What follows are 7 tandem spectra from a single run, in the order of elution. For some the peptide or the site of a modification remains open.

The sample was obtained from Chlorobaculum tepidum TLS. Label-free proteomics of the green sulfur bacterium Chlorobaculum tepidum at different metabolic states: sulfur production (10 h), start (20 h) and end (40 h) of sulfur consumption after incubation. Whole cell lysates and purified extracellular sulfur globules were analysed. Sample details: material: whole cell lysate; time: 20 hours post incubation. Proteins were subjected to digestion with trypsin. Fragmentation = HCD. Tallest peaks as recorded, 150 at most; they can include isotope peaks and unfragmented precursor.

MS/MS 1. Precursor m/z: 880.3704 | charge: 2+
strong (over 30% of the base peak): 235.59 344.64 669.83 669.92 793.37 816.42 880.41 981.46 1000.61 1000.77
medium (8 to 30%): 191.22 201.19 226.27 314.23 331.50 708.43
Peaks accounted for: y6 at 793.37, y8 at 981.46
ID: SAQEM[+15.9949]SETSPEYEQK (weak, 60%)
Neutral mass: 1758.726 Da

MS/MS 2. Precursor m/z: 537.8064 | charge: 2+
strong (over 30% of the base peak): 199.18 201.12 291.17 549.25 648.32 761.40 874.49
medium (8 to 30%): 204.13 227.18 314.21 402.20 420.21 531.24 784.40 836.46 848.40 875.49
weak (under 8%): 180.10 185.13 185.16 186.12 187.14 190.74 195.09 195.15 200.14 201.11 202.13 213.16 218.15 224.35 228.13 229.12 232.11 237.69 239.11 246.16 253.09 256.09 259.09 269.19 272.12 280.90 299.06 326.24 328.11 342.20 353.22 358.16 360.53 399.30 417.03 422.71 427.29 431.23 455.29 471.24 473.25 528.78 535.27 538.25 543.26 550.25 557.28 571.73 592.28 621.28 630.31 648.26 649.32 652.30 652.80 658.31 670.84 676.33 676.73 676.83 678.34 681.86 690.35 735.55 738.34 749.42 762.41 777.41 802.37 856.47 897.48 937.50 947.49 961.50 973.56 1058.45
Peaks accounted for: int. VL-CO at 185.16, y2-H2O at 186.12, int. LL-CO at 199.18, b2 at 201.12, b2 isotope at 202.13, y2 at 204.13, int. VL at 213.16, int. LL at 227.18, int. VE at 229.12, int. EE at 259.09, y3 at 291.17, b3 at 314.21, int. VLL at 326.24, int. LVE at 342.20, int. VEE at 358.16, a4 at 399.30, y4-H2O at 402.20, y4 at 420.21, b4 at 427.29, int. LLVE at 455.29, int. LVEE at 471.24, y5-H2O at 531.24, y5 at 549.25, y6-H2O at 630.31, y6 at 648.32, y6 isotope at 649.32, y7 at 761.40, y7 isotope at 762.41, y8-H2O at 856.47, y8 at 874.49, y8 isotope at 875.49, y9 at 973.56
ID: TVLLVEESGK (very strong, 99%)
Molecular formula: C47H83N11O17; Protein's organism: Chlorobaculum tepidum; Neutral mass: 1073.598 Da; Order not fixed by the main ion series: G9-K10

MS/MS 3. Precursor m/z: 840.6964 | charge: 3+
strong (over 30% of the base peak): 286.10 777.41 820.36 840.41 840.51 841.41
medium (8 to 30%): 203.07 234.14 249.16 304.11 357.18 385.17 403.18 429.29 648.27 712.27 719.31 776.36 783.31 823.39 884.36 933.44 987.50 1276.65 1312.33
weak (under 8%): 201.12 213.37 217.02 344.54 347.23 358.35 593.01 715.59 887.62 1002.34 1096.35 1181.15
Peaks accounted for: a2 at 249.16, y6-CH4SO at 648.27, y6 at 712.27, y7-CH4SO at 719.31, y7 at 783.31, y8-CH4SO at 820.36, y8 at 884.36
ID: YLNYHDTQTGDTNLTAGMSM[+15.9949]DR (very weak, 30%) / YLNYHDTQTGDTNLTAGM[+15.9949]SMDR (very weak, 25%)
Positional isomers that this scan does not fully resolve.
Neutral mass: 2519.067 Da
Likely co-fragmented peptide: SDTVILNNNDM[+15.9949]VISK [z=2] - b2 at 203.07, y2 at 234.14, b3 at 304.11, y3 at 347.23, b4 at 403.18, y11 at 1276.65

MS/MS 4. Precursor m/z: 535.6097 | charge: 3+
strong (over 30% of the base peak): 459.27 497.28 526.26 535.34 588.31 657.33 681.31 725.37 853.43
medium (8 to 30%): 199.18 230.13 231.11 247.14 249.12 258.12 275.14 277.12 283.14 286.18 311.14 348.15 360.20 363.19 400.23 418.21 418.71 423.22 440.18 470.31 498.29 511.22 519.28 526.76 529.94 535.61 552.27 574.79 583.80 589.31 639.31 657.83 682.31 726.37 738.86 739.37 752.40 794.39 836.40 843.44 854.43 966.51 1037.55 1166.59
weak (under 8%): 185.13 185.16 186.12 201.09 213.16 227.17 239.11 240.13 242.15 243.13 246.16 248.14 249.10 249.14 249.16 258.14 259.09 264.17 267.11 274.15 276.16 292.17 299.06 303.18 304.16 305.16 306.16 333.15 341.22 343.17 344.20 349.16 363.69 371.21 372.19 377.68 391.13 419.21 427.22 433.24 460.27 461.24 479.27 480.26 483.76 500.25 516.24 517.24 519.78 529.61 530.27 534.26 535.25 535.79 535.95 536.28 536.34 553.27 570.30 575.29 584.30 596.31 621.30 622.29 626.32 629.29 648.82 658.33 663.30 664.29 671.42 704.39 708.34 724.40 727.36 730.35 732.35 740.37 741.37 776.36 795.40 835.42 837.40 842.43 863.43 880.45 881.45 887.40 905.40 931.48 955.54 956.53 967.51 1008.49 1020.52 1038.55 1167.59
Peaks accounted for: int. AI at 185.13, int. EA at 201.09, int. HE-CO at 239.11, int. IQ at 242.15, y2 at 246.16, int. HE-H2O at 249.10, int. FE-CO at 249.12, a2 at 264.17, int. HE at 267.11, b2-H2O at 274.15, b2-NH3 at 275.14, int. FE at 277.12, int. YF-CO at 283.14, b2 at 292.17, int. YF at 311.14, y3-NH3 at 343.17, int. FEA at 348.15, int. FEA isotope at 349.16, y3 at 360.20, y6++ at 363.19, y6++ isotope at 363.69, y7-H2O++ at 418.21, y7-NH3++ at 418.71, y7-NH3++ isotope at 419.21, y7++ at 427.22, int. YFE at 440.18, y4 at 459.27, y4 isotope at 460.27, int. FEAI at 461.24, y8++ at 483.76, int. YFEA at 511.22, y9++ at 519.28, y9++ isotope at 519.78, parent-H2O+++ at 529.61, parent-NH3+++ at 529.94, parent-NH3+++ isotope at 530.27, parent+++ at 535.61, parent+++ isotope at 535.95, parent+++ 2nd isotope at 536.28, y5-H2O at 570.30, y10-H2O++ at 574.79, y10-H2O++ isotope at 575.29, y10++ at 583.80, y10++ isotope at 584.30, y5 at 588.31, y5 isotope at 589.31, b5-H2O at 621.30, b5-NH3 at 622.29, b5 at 639.31, y11-NH3++ at 648.82, y11++ at 657.33, y11++ isotope at 657.83, y11++ 2nd isotope at 658.33, y6-NH3 at 708.34, a6 at 724.40, y6 at 725.37, y6 isotope at 726.37, y12-NH3++ at 730.35, y12++ at 738.86, y12++ isotope at 739.37, b6 at 752.40, y7-H2O at 835.42, y7-NH3 at 836.40, y7-NH3 isotope at 837.40, y7 at 853.43, y7 isotope at 854.43, b7-NH3 at 863.43, b7 at 880.45, b7 isotope at 881.45, y8 at 966.51, y8 isotope at 967.51, y9-NH3 at 1020.52, y9 at 1037.55, y9 isotope at 1038.55, y10 at 1166.59, y10 isotope at 1167.59
ID: KYFEAIQHEVNAR (very strong, 99%)
Molecular formula: C72H109N21O21; Protein's organism: Chlorobaculum tepidum; Neutral mass: 1603.807 Da; Order not fixed by the main ion series: A12-R13
Likely co-fragmented peptide: QFIEEFEK [z=2] - y2 at 276.16, y3 at 423.22, y4 at 552.27, y5 at 681.31, y6 at 794.39

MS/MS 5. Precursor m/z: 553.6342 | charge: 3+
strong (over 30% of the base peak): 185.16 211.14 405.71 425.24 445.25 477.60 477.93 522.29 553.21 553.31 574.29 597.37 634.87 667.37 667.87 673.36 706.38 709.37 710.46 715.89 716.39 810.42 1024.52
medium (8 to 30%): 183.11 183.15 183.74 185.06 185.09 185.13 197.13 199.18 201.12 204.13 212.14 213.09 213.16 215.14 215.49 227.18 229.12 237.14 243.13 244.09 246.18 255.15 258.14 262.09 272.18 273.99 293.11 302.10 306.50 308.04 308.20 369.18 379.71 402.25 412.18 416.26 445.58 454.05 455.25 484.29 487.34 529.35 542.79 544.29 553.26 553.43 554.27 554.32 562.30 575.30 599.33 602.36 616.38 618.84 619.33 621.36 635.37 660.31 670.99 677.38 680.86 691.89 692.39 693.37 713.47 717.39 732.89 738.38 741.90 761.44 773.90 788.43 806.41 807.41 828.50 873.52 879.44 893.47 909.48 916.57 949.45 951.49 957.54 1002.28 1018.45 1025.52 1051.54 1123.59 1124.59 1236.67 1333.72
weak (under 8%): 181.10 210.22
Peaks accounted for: a2 at 201.12, b2 at 229.12, int. PPL at 308.20, y7++ at 405.71, int. PLVD at 425.24, y4 at 445.25, y8++ at 455.25, y13+++ at 477.60, y13+++ isotope at 477.93, int. PPLVD at 522.29, y10++ at 562.30, y5 at 574.29, y5 isotope at 575.30, y11++ at 618.84, y11++ isotope at 619.33, int. PPLVDV at 621.36, y12++ at 667.37, y12++ isotope at 667.87, y6 at 673.36, y13++ at 715.89, y13++ isotope at 716.39, y7 at 810.42, y8 at 909.48, y9 at 1024.52, y9 isotope at 1025.52, y10 at 1123.59, y10 isotope at 1124.59, y11 at 1236.67, y12 at 1333.72
ID: IDPPLVDVHVENGVR (very strong, 99%)
Molecular formula: C73H119N21O23; Protein's organism: Chlorobaculum tepidum; Neutral mass: 1657.881 Da; Order not fixed by the main ion series: I1-D2, N12-R15
Likely co-fragmented peptide: IEGGM[+15.9949]AKEDAILAAVR [z=3] - b2 at 243.13, y4 at 416.26, y5 at 529.35, y7 at 713.47, y9 at 957.54, b10 at 1018.45

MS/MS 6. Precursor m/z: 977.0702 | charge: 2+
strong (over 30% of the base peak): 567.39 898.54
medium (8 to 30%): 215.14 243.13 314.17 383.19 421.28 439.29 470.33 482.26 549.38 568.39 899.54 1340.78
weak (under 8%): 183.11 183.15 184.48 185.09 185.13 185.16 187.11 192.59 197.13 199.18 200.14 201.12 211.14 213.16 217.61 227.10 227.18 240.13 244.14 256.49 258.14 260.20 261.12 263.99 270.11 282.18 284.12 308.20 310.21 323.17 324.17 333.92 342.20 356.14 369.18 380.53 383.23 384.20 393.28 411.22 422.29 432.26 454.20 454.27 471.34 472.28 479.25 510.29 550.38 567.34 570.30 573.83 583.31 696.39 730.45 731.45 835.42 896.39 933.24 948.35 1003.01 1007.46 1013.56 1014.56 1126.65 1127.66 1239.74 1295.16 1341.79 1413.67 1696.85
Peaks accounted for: int. PL-CO at 183.15, int. VI-CO at 185.16, int. SV at 187.11, int. IL-CO at 199.18, int. PL at 211.14, int. VI at 213.16, a2 at 215.14, int. IL at 227.18, int. ASV-H2O at 240.13, b2 at 243.13, b2 isotope at 244.14, int. ASV at 258.14, y2 at 260.20, int. YP at 261.12, int. DPA at 284.12, int. PPL at 308.20, b3 at 314.17, int. ILD at 342.20, b4-H2O at 383.19, b4-H2O isotope at 384.20, int. PPLL at 421.28, int. PPLL isotope at 422.29, y4 at 470.33, y4 isotope at 471.34, b5-H2O at 482.26, y5 at 567.39, y5 isotope at 568.39, b7-H2O at 696.39, y6 at 730.45, y6 isotope at 731.45, y8 at 898.54, y8 isotope at 899.54, y9 at 1013.56, y9 isotope at 1014.56, y10 at 1126.65, y10 isotope at 1127.66, y11 at 1239.74, y12 at 1340.78, y12 isotope at 1341.79
ID: LEASVITILDPAYPPLLK (very strong, 99%)
Molecular formula: C93H153N19O26; Protein's organism: Chlorobaculum tepidum; Neutral mass: 1952.126 Da; Order not fixed by the main ion series: L1-E2, S4-I6, P11-A12, P15-L16, L17-K18

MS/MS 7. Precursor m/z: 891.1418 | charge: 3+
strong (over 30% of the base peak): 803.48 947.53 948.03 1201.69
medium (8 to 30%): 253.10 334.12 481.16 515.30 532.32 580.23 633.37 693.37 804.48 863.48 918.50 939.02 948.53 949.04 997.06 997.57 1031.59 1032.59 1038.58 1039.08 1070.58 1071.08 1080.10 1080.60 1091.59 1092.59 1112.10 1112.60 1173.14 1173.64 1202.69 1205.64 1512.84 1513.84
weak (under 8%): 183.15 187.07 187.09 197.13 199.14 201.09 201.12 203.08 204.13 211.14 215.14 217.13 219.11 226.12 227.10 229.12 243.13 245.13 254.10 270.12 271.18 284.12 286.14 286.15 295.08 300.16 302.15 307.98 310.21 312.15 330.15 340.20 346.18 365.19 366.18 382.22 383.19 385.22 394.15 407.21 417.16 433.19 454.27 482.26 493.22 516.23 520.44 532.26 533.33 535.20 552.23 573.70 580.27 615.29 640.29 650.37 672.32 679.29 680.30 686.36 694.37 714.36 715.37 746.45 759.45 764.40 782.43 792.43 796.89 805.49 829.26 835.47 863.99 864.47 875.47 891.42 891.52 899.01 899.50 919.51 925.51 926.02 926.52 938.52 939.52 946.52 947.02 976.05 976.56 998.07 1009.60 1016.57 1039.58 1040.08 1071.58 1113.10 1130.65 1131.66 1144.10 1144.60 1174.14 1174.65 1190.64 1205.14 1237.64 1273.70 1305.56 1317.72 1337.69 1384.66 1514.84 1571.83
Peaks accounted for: int. DA at 187.07, int. VP at 197.13, b2 at 199.14, int. ID-CO at 201.12, int. LT at 215.14, int. PF-CO at 217.13, int. PAG at 226.12, int. ID at 229.12, int. PF at 245.13, y2-NH3 at 271.18, int. VDA at 286.14, int. VW at 286.15, int. M[+15.9949]M[+15.9949] at 295.08, int. PVD at 312.15, int. WM[+15.9949] at 334.12, int. TPF at 346.18, int. PAGR at 382.22, int. PVDA at 383.19, b3 at 385.22, int. M[+15.9949]M[+15.9949]V at 394.15, int. VWM[+15.9949] at 433.19, int. WM[+15.9949]M[+15.9949] at 481.16, y4-NH3 at 515.30, b4 at 532.26, y4 at 532.32, y4 isotope at 533.33, int. VWM[+15.9949]M[+15.9949] at 580.23, b5-CH4SO at 615.29, y5 at 633.37, b5 at 679.29, b5 isotope at 680.30, b6-CH4SO at 714.36, b6-CH4SO isotope at 715.37, y6 at 746.45, y7 at 803.48, y7 isotope at 804.48, y7 2nd isotope at 805.49, y16++ at 863.48, y17++ at 899.01, y17++ isotope at 899.50, y8 at 918.50, y8 isotope at 919.51, y18-H2O++ at 938.52, y18-NH3++ at 939.02, y18-NH3++ isotope at 939.52, y18++ at 947.53, y18++ isotope at 948.03, y18++ 2nd isotope at 948.53, y18++ 3rd isotope at 949.04, y19++ at 997.06, y19++ isotope at 997.57, y19++ 2nd isotope at 998.07, y9 at 1031.59, y9 isotope at 1032.59, y20-CH4SO++ at 1038.58, y20-CH4SO++ isotope at 1039.08, y20-CH4SO++ 2nd isotope at 1039.58, y20-CH4SO++ 3rd isotope at 1040.08, y20++ at 1070.58, y20++ isotope at 1071.08, y20++ 2nd isotope at 1071.58, y21-CH4SO++ at 1112.10, y21-CH4SO++ isotope at 1112.60, y21-CH4SO++ 2nd isotope at 1113.10, y10 at 1130.65, y10 isotope at 1131.66, y21++ at 1144.10, y21++ isotope at 1144.60, y11 at 1201.69, y11 isotope at 1202.69, b12-H2O at 1337.69, y14 at 1512.84, y14 isotope at 1513.84, y14 2nd isotope at 1514.84
ID: VVWM[+15.9949]M[+15.9949]VPAGRPVDAVIDGLTPFLR (very strong, 99%)
Molecular formula: C122H195N31O32S2; Protein's organism: Chlorobaculum tepidum; Neutral mass: 2670.404 Da; Order not fixed by the main ion series: G9-R10, P11-D13, P21-R24